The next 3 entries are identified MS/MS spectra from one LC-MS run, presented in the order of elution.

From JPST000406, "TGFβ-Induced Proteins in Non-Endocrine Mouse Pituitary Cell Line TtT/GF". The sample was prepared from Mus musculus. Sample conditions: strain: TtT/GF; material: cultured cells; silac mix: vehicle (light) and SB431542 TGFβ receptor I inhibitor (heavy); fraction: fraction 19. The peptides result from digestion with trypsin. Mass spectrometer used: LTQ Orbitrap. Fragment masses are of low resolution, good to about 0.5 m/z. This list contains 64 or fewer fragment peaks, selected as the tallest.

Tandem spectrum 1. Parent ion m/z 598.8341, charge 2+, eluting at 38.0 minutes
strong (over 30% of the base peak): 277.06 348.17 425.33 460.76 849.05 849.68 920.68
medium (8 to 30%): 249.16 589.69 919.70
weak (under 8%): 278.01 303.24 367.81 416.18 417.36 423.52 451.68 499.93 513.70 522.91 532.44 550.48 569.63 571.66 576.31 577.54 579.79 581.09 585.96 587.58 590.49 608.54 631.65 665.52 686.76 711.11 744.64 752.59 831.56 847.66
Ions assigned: 249.16 -> a2 | 348.17 -> b3 | 367.81 -> y8-H2O^2 | 425.33 -> y9^2 | 460.76 -> y10^2 | 532.44 -> b5 | 608.54 -> y6 | 665.52 -> y7 | 752.59 -> y8 | 831.56 -> y9-H2O | 849.68 -> y9 | 920.68 -> y10
Proposed sequence: YLAPSGPSGTLK[+6.0201]
Conf.: high, 99%
Competing matches: none found
Share of listed intensity explained: 66% | Bonds covered: 5 of 11 | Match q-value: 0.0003 | Neutral mass: 1195.654 Da

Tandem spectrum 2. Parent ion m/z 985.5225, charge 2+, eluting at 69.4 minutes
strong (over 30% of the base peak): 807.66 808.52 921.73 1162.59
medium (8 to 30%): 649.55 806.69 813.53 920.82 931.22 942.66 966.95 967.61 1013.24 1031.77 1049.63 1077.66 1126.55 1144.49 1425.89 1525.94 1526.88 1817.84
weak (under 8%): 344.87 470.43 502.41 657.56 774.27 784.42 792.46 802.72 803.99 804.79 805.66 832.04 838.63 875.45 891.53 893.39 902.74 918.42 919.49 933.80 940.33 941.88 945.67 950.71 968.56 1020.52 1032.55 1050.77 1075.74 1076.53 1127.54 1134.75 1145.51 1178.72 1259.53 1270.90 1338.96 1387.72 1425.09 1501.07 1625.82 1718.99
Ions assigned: 470.43 -> y4 | 774.27 -> b8-H2O | 792.46 -> b8 | 808.52 -> y7 | 813.53 -> y15^2 | 875.45 -> b9-H2O | 891.53 -> y17^2 | 893.39 -> b9 | 921.73 -> y8 | 950.71 -> b10 | 1020.52 -> y9 | 1049.63 -> b11 | 1050.77 -> b11 13C | 1077.66 -> y10 | 1144.49 -> b12-H2O | 1145.51 -> b12-H2O 13C | 1162.59 -> b12 | 1178.72 -> y11 | 1259.53 -> b13 | 1338.96 -> y12 | 1387.72 -> b14 | 1425.89 -> y13 | 1501.07 -> b15 | 1526.88 -> y14 | 1625.82 -> y15 | 1718.99 -> b17 | 1817.84 -> b18
Proposed sequence: TSGVVTSC[+57.0215]TGVLPQLSMVK[+6.0201]
Conf.: high, 99%
Competing matches: none found
Share of listed intensity explained: 58% | Bonds covered: 15 of 18 | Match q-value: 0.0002 | Neutral mass: 1969.030 Da

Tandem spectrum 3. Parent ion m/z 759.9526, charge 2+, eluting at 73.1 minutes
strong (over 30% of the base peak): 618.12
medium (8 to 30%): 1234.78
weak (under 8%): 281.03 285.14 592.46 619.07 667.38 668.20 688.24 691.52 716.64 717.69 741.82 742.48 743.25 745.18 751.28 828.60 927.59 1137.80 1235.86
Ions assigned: 592.46 -> b6 | 618.12 -> y11^2 | 667.38 -> y12^2 | 691.52 -> b7 | 751.28 -> precursor-H2O^2 | 828.60 -> y7 | 1137.80 -> y10 | 1234.78 -> y11 | 1235.86 -> y11 13C
Proposed sequence: GQVPPLVTTNFLVK[+6.0201]
Conf.: fairly high, 90%
Competing matches: none found
Share of listed intensity explained: 85% | Bonds covered: 5 of 13 | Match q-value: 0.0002 | Neutral mass: 1517.891 Da